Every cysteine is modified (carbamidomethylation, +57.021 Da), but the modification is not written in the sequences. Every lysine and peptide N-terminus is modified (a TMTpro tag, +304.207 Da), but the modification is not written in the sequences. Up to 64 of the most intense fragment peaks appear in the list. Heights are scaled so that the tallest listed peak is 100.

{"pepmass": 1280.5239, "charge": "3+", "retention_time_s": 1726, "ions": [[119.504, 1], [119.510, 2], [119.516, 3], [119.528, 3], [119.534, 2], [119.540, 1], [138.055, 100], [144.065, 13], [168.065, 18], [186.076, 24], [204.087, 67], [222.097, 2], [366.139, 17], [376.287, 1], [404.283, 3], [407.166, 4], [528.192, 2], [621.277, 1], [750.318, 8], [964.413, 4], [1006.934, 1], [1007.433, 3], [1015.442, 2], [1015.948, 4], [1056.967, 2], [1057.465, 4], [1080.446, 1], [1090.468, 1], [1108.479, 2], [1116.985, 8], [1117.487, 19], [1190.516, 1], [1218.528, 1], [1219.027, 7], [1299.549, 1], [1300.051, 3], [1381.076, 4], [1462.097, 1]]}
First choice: VNGSCEDVDECATGGR carrying about 1810 Da of N-glycan of unsettled composition
Assignment confidence: very likely
Observed mass: 3838.550 Da
Annotation: 138.06 -> HexNAc fragment oxonium, 204.09 -> HexNAc oxonium, 186.08 -> HexNAc-H2O oxonium, 1117.49 -> Y1²⁺ M+1, 168.07 -> HexNAc-2H2O oxonium, 366.14 -> HexHexNAc oxonium, 144.07 -> HexNAc fragment oxonium, 1116.99 -> Y1²⁺, 750.32 -> y7, 964.41 -> y9, 1015.95 -> Y0²⁺ M+1, 1300.05 -> Y3²⁺ M+1, 404.28 -> b1, 528.19 -> Hex2HexNAc oxonium, 1015.44 -> Y0²⁺, 621.28 -> y6, 1299.55 -> Y3²⁺, 1218.53 -> Y2²⁺, 376.29 -> a1

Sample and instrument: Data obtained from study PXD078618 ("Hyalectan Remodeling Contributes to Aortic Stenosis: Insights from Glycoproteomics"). In terms of species, the sample is from Homo sapiens. Peptides were generated by digestion with trypsin. The fragmentation method was HCD, and the measurements were made on Orbitrap Ascend.